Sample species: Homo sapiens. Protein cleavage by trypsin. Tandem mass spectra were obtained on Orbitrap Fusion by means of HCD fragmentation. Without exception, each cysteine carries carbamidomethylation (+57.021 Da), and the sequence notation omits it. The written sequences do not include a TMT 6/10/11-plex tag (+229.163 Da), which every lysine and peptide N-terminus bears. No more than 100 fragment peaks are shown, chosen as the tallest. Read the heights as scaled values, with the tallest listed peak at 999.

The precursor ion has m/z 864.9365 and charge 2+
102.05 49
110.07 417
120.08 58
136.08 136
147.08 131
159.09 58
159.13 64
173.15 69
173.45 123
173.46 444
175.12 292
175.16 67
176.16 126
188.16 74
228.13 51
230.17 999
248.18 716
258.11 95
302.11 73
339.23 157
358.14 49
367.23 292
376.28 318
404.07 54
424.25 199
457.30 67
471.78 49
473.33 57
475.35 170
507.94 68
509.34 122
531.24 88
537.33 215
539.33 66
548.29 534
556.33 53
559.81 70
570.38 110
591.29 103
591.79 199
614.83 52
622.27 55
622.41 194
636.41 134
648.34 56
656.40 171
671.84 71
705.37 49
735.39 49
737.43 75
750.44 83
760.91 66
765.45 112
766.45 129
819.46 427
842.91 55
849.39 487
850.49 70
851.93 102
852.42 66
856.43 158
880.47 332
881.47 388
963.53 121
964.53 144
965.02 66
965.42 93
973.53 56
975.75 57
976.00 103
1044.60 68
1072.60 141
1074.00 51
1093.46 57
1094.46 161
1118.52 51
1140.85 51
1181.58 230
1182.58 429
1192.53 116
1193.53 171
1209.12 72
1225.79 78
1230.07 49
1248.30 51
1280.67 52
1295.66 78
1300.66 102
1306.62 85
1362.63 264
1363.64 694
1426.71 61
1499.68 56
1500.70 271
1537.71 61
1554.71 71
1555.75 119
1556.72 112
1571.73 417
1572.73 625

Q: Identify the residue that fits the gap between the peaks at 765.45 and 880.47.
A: Gap 115.02: aspartate (D), residue mass 115.03.

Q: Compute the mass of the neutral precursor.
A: 1727.858 Da; that is (m/z − 1.00728) times 2.

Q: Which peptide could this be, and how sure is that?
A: {"HGIVEDWDLMER": 0.99}

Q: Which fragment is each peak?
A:
| m/z | ion |
|---|---|
| 175.12 | y1 |
| 548.29 | y4 |
| 849.39 | y6 |
| 1093.46 | y8 |
| 1192.53 | y9 |
| 1362.63 | y11 |
| 367.23 | b1 |
| 424.25 | b2 |
| 537.33 | b3 |
| 636.41 | b4 |
| 765.45 | b5 |
| 880.47 | b6 |
| 1181.58 | b8 |
| 591.29 | b8++ |
| 339.23 | a1 |
| 509.34 | a3 |
| 102.05 | imm. E |
| 110.07 | imm. H |
| 159.09 | imm. W |
| 230.17 | whole tag |
| 1193.53 | y9 M+1 |

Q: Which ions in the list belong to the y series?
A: y1, y4, y6, y8, y9 and y11.

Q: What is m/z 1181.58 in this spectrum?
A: For m/z 1181.58, the assignment is b8: the first 8 residues (HGIVEDWD), charge 1+.